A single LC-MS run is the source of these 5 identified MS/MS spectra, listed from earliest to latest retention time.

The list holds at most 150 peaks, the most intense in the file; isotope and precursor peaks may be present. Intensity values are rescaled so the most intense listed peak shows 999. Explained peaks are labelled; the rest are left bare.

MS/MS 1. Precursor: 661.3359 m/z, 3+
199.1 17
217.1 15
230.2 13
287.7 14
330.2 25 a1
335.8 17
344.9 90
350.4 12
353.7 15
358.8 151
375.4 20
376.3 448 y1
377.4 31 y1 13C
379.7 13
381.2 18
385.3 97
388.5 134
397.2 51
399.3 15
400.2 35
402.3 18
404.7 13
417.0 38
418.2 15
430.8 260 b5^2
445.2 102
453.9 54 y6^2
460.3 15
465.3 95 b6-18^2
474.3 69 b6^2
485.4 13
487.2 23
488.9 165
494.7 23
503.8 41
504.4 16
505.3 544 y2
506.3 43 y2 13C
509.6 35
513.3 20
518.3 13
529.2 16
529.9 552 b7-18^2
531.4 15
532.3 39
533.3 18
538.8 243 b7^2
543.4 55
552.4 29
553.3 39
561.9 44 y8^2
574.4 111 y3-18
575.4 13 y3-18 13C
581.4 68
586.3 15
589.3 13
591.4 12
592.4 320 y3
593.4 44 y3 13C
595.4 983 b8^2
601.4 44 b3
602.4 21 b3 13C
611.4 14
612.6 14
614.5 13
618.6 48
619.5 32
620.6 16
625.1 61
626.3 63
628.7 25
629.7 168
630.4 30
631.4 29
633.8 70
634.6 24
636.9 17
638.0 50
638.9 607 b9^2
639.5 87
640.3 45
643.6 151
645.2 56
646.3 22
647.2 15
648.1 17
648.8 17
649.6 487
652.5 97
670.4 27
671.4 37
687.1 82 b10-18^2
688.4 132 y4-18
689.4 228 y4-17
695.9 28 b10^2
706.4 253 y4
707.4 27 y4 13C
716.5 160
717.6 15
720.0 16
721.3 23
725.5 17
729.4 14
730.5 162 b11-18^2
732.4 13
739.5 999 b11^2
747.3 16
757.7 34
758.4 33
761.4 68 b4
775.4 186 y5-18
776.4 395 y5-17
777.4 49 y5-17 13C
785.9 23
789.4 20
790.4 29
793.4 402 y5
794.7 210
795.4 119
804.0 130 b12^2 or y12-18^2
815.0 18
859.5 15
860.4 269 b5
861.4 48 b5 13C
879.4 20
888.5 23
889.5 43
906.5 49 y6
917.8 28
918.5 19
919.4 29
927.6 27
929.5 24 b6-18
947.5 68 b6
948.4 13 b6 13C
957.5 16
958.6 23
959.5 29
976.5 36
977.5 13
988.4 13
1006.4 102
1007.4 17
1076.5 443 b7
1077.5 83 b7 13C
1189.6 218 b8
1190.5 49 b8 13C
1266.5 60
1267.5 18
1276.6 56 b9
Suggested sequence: [+229.1629]-QNEC[+57.0215]VSEISNSEK[+229.1629] - very high, 99%
Modified residues: a TMT 6/10/11-plex tag on the N-terminus, carbamidomethylation on C4 and a TMT 6/10/11-plex tag on K13; Calculated mass: 1980.9828 Da; Order not fixed by the main ion series: Q1-E3

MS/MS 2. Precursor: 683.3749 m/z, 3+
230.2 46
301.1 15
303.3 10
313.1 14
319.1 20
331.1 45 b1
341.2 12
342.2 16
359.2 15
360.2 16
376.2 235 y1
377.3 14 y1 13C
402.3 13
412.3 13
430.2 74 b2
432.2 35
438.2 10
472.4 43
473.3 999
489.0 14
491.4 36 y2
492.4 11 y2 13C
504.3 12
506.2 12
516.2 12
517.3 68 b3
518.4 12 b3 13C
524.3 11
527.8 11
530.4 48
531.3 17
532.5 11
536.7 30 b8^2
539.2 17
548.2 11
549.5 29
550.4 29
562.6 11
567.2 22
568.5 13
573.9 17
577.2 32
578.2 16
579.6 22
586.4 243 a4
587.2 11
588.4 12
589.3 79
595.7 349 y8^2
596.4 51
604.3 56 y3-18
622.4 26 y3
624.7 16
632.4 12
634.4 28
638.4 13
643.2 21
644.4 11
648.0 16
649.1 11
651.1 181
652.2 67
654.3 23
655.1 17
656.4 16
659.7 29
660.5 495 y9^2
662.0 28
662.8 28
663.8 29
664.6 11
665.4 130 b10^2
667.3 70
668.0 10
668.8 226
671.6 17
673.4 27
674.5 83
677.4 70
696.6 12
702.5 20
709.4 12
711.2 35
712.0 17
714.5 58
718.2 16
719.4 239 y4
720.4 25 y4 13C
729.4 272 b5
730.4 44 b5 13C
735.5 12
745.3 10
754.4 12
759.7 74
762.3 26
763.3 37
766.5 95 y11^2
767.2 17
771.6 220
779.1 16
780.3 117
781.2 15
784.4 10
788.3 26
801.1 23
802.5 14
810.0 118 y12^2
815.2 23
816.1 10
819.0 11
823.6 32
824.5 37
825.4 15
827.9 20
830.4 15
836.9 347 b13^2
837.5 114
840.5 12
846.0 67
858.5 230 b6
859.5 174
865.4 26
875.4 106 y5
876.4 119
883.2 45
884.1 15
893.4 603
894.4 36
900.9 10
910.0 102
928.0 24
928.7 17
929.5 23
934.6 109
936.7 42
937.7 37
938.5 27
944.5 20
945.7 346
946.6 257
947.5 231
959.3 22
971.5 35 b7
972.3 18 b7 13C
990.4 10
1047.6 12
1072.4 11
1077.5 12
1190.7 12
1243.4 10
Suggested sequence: [+229.1629]-TVSPDEITTRPMDK[+229.1629] - very high, 99%
Modified residues: a TMT 6/10/11-plex tag on the N-terminus and a TMT 6/10/11-plex tag on K14; Calculated mass: 2047.1025 Da; Order not fixed by the main ion series: P4-D5

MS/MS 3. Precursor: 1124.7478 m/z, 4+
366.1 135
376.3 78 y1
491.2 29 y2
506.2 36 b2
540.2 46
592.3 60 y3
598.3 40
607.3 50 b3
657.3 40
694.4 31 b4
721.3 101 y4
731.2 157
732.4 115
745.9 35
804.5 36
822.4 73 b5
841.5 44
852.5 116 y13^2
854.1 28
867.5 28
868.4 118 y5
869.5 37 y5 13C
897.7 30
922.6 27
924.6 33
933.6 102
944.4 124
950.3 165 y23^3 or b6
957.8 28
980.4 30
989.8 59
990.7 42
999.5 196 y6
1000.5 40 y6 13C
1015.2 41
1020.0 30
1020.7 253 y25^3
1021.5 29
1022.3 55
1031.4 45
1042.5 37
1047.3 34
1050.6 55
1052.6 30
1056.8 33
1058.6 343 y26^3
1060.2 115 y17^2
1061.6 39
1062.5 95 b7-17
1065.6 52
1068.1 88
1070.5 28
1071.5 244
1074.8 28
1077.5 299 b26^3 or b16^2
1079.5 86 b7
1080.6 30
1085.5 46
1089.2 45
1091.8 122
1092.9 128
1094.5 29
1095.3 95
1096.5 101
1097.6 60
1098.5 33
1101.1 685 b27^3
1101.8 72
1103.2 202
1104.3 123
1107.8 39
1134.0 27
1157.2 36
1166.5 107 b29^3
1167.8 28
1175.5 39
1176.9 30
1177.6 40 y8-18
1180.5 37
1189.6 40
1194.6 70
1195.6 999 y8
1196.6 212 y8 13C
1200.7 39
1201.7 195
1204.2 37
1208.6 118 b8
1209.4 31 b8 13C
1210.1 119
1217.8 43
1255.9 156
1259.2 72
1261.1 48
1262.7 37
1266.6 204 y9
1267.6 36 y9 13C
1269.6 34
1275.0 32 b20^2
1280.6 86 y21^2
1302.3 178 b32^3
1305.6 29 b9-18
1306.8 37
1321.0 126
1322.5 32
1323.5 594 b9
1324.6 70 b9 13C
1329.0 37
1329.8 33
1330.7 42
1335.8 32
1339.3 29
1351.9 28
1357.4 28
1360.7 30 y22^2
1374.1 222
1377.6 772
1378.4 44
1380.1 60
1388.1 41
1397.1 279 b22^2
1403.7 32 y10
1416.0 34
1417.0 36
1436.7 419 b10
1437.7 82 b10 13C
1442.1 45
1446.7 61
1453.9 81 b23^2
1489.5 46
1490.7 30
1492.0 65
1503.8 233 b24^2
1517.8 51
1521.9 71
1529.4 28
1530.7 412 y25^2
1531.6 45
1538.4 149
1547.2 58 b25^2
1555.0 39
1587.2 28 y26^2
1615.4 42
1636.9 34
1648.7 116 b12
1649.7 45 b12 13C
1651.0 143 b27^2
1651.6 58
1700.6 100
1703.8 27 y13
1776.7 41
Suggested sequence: [+229.1629]-EFTSQQEEDLPDQC[+57.0215]C[+57.0215]GSHGNEDNVSHAPVMFETDK[+229.1629] - very high, 99%
Modified residues: a TMT 6/10/11-plex tag on the N-terminus, carbamidomethylation on C14, carbamidomethylation on C15 and a TMT 6/10/11-plex tag on K35; Calculated mass: 4494.9681 Da; Order not fixed by the main ion series: E1-F2, Q6-E7, P11-D12, C15-H18, G19-N20, E21-D22, P28-V29

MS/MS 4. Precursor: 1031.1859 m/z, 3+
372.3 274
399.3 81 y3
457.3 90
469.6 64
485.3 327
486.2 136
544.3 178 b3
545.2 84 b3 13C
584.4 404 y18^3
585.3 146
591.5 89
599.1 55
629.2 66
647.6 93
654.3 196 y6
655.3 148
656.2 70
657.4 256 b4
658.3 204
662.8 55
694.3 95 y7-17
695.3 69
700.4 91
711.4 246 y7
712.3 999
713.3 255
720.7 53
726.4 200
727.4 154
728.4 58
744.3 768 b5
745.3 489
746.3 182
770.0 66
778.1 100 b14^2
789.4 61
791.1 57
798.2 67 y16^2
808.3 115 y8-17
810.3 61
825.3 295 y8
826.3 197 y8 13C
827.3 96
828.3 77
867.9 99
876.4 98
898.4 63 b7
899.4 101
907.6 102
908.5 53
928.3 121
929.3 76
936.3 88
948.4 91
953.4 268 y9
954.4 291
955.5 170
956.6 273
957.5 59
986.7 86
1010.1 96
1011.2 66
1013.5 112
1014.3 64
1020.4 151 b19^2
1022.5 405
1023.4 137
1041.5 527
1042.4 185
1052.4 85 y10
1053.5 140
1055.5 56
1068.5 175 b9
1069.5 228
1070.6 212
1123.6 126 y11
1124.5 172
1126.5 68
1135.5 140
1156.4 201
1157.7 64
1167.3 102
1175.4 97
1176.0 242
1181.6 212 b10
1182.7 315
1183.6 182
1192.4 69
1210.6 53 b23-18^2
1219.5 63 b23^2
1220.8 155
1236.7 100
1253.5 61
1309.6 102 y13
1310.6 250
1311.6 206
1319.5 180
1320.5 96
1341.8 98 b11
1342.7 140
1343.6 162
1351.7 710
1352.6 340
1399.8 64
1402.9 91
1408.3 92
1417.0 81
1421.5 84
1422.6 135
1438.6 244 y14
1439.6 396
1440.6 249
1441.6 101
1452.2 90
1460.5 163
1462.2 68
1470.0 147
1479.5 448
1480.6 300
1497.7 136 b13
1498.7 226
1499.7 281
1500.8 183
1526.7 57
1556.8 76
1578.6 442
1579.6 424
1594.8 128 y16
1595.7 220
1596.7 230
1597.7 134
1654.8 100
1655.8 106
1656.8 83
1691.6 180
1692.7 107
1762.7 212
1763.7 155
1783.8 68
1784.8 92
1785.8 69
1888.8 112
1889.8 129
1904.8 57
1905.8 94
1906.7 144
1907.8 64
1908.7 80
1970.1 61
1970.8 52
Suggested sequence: [+229.1629]-GEQLSPGGLLC[+57.0215]GVGVEGEAVQNGPASHSR - very high, 99%
Modified residues: a TMT 6/10/11-plex tag on the N-terminus and carbamidomethylation on C11; Calculated mass: 3090.5356 Da; Order not fixed by the main ion series: G1-Q3, P6-G7, G8-L9, G12-V13, G17-E18, P24-S26, H27-R29

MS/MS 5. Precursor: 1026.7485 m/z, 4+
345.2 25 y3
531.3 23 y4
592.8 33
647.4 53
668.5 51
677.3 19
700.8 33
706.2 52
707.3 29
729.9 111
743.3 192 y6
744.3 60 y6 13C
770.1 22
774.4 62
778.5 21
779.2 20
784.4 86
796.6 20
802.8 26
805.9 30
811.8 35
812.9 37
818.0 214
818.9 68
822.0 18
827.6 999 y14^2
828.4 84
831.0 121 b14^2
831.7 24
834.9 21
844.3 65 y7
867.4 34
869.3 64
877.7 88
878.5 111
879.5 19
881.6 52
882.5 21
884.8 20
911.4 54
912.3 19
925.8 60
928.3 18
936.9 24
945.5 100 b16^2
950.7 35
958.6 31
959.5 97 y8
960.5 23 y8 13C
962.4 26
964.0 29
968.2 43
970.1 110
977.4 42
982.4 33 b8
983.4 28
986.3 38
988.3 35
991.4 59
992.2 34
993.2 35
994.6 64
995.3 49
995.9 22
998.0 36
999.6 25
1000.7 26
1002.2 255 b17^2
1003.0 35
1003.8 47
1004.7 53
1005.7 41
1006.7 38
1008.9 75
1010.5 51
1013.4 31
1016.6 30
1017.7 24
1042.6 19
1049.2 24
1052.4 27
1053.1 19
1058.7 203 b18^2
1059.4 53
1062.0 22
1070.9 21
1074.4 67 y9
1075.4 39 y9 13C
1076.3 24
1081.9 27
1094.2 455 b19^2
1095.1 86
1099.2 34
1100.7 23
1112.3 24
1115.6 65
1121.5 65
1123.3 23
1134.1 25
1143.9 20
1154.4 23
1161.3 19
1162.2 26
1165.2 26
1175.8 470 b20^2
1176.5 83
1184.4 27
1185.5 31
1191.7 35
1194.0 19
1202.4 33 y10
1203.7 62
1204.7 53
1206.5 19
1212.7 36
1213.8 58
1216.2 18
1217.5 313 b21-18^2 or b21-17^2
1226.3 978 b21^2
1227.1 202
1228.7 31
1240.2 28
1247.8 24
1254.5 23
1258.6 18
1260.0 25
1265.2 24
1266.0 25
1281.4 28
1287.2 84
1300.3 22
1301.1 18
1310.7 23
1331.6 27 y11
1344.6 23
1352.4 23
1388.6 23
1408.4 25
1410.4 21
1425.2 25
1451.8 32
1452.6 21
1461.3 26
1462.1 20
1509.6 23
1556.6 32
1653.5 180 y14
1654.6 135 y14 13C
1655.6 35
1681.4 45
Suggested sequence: [+229.1629]-HGIGLSTSSDSEM[+15.9949]ITQLLAYTPPQEQDDTPDWVAR - very high, 99%
Modified residues: a TMT 6/10/11-plex tag on the N-terminus and oxidation on M13; Calculated mass: 4102.9633 Da; Order not fixed by the main ion series: H1-S8, S9-I14, T15-Q16, P22-Q24, P30-D31, V33-R35

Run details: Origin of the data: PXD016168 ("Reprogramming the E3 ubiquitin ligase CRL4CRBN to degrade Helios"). Sample source (organism): Homo sapiens. Conditions of this sample: run type: fraction series; strain: Jurkat; material: cells; health: T-cell acute lymphoblastic leukemia cell line; time: 4 hours; tmt channels: vehicle (DMSO) x3, ALV1 1 µM, ALV2 1 µM; fraction: 4. Proteolytic enzyme: trypsin. Spectra were acquired by CID fragmentation; the instrument was Orbitrap Fusion Lumos. Fragment tolerance: 0.5 m/z.